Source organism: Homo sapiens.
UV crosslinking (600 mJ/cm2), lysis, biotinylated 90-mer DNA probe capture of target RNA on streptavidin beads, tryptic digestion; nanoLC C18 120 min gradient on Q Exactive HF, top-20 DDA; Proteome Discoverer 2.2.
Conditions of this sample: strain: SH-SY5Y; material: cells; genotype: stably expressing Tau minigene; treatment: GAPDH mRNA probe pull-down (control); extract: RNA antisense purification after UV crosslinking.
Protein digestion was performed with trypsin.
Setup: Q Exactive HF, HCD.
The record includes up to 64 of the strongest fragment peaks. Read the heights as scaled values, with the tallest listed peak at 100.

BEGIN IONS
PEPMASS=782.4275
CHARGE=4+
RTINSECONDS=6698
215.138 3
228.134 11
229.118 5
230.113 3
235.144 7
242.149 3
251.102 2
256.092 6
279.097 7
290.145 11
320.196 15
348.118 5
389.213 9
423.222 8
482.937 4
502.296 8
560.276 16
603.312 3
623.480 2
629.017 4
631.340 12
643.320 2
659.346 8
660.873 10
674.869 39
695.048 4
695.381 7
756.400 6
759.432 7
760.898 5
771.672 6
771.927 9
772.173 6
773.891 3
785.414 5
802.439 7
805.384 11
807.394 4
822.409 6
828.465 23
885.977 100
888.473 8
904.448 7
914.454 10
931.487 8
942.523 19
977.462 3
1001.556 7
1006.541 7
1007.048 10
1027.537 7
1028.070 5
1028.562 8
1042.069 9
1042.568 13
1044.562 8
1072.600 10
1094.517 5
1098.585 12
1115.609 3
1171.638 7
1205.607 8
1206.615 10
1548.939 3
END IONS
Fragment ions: 885.98 (b17^2+) | 674.87 (b13^2+) | 828.47 (b16^2+) | 942.52 (b18^2+) | 1042.57 (b20^2+ M+1) | 1098.59 (y9-17) | 631.34 (y5) | 290.15 (y2) | 1007.05 (b19^2+ M+1) | 914.45 (y7-17) | 1042.07 (b20^2+) | 771.93 (b15^2+) | 389.21 (y3) | 423.22 (internal PPLD) | 931.49 (y7) | 502.30 (y4) | 1044.56 (y8) | 1171.64 (y21-18^2+) | 1006.54 (b19^2+) | 802.44 (y6) | 695.38 (b20^3+ M+1) | 1027.54 (y8-17) | 229.12 (b2) | 785.41 (y6-17) | 695.05 (b20^3+) | 1115.61 (y9) | 242.15 (internal LQ)
Shortlist:
- DLPRVEGRPGASLPPLDLQALEK[+43.0058]ELVDR	90%
Modified residues: carbamylation on K23
Molecular formula: C136H228N40O44
Mass error: -0.8 ppm
Matched intensity: 61%
Bonds covered: 14 of 27
From protein: Pyruvate carboxylase, mitochondrial (PC, P11498)
Protein positions: 970-997
Species: Homo sapiens
Measured neutral mass: 3125.681 Da
Residues whose order the peaks leave open: D1-L2, P3-L13, D27-R28